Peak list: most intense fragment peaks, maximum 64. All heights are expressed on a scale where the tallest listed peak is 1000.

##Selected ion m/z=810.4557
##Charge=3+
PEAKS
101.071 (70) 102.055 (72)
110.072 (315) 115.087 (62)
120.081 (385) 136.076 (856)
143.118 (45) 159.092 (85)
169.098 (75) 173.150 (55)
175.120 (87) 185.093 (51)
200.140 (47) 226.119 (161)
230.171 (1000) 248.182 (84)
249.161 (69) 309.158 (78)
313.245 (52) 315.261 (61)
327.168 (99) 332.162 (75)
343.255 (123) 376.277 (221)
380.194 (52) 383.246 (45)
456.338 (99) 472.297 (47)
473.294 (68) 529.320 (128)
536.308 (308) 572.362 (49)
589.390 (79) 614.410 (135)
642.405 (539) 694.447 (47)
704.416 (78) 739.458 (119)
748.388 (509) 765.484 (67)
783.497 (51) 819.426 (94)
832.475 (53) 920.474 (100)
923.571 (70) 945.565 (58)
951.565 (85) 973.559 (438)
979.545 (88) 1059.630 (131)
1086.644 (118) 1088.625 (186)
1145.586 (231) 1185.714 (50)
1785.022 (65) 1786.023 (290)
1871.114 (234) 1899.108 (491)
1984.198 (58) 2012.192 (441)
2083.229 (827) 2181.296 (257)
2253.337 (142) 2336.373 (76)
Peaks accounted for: 230.171 intact tag, 136.076 Imm-Y, 642.405 b4, 748.388 y4, 973.559 b7, 536.308 y2, 1145.586 y8, 376.277 y1, 614.410 a4, 529.320 b3, 343.255 b1, 739.458 b5, 1086.644 b8, 920.474 y6, 327.168 int PQT, 819.426 y5, 979.545 y16²⁺, 309.158 int PQT-H2O, 332.162 int PAY, 102.055 Imm-E, 101.071 Imm-Q, 315.261 a1, 945.565 a7, 1185.714 b9, 472.297 b2
Suggested sequence: [TMT6plex]-LEGIPAYIVVPQTAPDC[Carbamidomethyl]K[TMT6plex], probability 99%
Modified residues: a TMT 6/10/11-plex tag on the N-terminus, carbamidomethylation on C17 and a TMT 6/10/11-plex tag on K18
Elemental formula: C105[13C]8H183N23[15N]2O31S
Monoisotopic mass: 2428.3442 Da
Matched intensity: 50%
Bond coverage: 14 of 17
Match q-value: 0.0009
Species: Homo sapiens
Neutral mass: 2428.345 Da
Order taken from the database: A6-Y7, P11-Q12, P15-D16

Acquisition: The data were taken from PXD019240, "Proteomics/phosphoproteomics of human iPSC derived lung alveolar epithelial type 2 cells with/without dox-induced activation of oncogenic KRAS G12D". Sampled organism(s): Homo sapiens. Experimental condition: strain: iPSC line with NKX2-1 GFP and SFTPC tdTomato reporters; material: iPSC-derived alveolar epithelial type 2 cells; genotype: doxycycline-inducible KRAS G12D in AAVS1; extract: whole proteome; tmt mix: doxycycline vs vehicle. Protease for the digest: trypsin. MS instrument: Q Exactive HF-X. The software merged each recognised isotope cluster into one peak at charge 1.